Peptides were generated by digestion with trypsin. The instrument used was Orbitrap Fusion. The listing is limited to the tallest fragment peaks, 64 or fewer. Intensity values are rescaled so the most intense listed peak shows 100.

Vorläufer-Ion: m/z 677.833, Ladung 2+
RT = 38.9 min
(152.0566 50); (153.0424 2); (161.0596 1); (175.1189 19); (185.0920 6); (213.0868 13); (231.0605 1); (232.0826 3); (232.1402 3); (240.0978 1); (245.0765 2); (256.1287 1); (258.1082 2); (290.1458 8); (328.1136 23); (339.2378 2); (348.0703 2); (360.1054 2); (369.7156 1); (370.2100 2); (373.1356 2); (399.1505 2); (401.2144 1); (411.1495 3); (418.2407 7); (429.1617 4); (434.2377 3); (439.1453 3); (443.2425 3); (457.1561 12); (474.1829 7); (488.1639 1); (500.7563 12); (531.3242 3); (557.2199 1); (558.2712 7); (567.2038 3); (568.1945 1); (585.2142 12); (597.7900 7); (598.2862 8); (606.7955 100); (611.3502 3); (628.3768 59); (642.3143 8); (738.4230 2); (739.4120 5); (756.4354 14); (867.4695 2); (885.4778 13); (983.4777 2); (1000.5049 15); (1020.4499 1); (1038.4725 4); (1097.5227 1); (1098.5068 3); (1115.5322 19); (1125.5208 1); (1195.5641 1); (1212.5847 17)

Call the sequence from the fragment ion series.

Precursor record: m/z 677.833 | charge 2+ | neutral mass 1353.651 Da.

y ions read from the C-terminal end; the starting point is water plus a proton (19.018):
y1 175.1189: +156.1011 = R
y2 290.1458: +115.0269 = D
y3 418.2407: +128.0949 = K
y4 531.3242: +113.0835 = L/I
y5 628.3768: +97.0526 = P
y6 756.4354: +128.0586 = Q
y7 885.4778: +129.0424 = E
y8 1000.5049: +115.0271 = D
y9 1115.5322: +115.0273 = D
y10 1212.5847: +97.0525 = P
Spacing between the final y ion and MH+: 142.07 = a gap consistent with A + A

These steps get as far as [142.07]PDDEQPLKDR, leaving the gaps open. Mass does not tell L from I, so L stands for either.

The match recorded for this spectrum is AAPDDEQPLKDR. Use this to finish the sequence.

The gap of 142.07 is AA, calculated 142.074.
Total: 1353.652 Da calculated, 1353.651 Da from the precursor.

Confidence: 99%
Peak assignments: 175.1189 = y_1 | 185.0920 = internal-PD-CO | 213.0868 = internal-PD | 231.0605 = internal-DD | 240.0978 = internal-EQ-H2O | 245.0765 = internal-DE | 258.1082 = internal-EQ | 290.1458 = y_2 | 328.1136 = internal-PDD | 339.2378 = internal-PLK | 360.1054 = internal-DDE | 369.7156 = y_6-H2O++ | 370.2100 = y_6-NH3++ | 373.1356 = internal-DEQ | 399.1505 = internal-APDD | 401.2144 = y_3-NH3 | 418.2407 = y_3 | 434.2377 = y_7-H2O++ | 443.2425 = y_7++ | 457.1561 = internal-PDDE | 488.1639 = internal-DDEQ | 500.7563 = y_8++ | 531.3242 = y_4 | 558.2712 = y_9++ | 585.2142 = internal-PDDEQ | 597.7900 = y_10-H2O++ | 598.2862 = y_10-NH3++ | 606.7955 = y_10++ | 611.3502 = y_5-NH3 | 628.3768 = y_5 | 642.3143 = y_11++ | 738.4230 = y_6-H2O | 739.4120 = y_6-NH3 | 756.4354 = y_6 | 867.4695 = y_7-H2O | 885.4778 = y_7 | 983.4777 = y_8-NH3 | 1000.5049 = y_8 | 1097.5227 = y_9-H2O | 1098.5068 = y_9-NH3 | 1115.5322 = y_9 | 1195.5641 = y_10-NH3 | 1212.5847 = y_10